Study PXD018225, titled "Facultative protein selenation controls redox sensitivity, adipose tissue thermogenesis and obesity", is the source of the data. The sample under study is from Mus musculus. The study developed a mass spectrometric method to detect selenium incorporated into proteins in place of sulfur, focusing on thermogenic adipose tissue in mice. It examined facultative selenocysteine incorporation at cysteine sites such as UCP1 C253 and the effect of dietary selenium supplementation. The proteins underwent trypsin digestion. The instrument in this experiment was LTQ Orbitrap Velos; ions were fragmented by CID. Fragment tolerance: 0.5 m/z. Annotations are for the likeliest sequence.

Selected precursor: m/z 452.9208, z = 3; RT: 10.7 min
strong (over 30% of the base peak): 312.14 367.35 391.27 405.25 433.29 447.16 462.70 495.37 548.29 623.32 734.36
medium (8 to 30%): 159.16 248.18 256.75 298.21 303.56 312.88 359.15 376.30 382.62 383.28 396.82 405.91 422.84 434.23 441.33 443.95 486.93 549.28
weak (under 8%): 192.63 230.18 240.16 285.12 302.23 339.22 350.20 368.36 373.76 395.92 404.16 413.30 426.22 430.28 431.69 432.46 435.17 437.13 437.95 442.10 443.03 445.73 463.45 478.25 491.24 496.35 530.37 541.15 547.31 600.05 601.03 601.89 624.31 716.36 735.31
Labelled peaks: 376.30 y1; 433.29 y2; 548.29 y3; 734.36 y4; 431.69 y5^2; 495.37 b2; 248.18 b2^2; 623.32 b3; 312.14 b3^2; 405.25 b4^2; 462.70 b5^2; 491.24 b6^2; 422.84 y5-H2O^2; 486.93 y6-H2O^2; 478.25 b2-NH3; 339.22 a1; 367.35 b1 or y4^2; 447.16 precursor-H2O^3; 159.16 immonium W; 434.23 y2 M+1; 496.35 b2 M+1; 549.28 y3 M+1; 624.31 b3 M+1; 735.31 y4 M+1
Interpretation: (+229.16)-HQQWDGK(+229.16)
Assignment confidence: high
PTMs: a TMT 6/10/11-plex tag on the N-terminus and a TMT 6/10/11-plex tag on K7; Elemental formula: C55[13C]8H95N15[15N]2O16; Calculated monoisotopic mass: 1355.7352 Da; Error: +4.0 ppm; Backbone bonds with an ion: 5 of 6; Measured neutral mass: 1355.741 Da; Cleavage: one end was not made by the enzyme; Stretches of unproven order: H1-Q2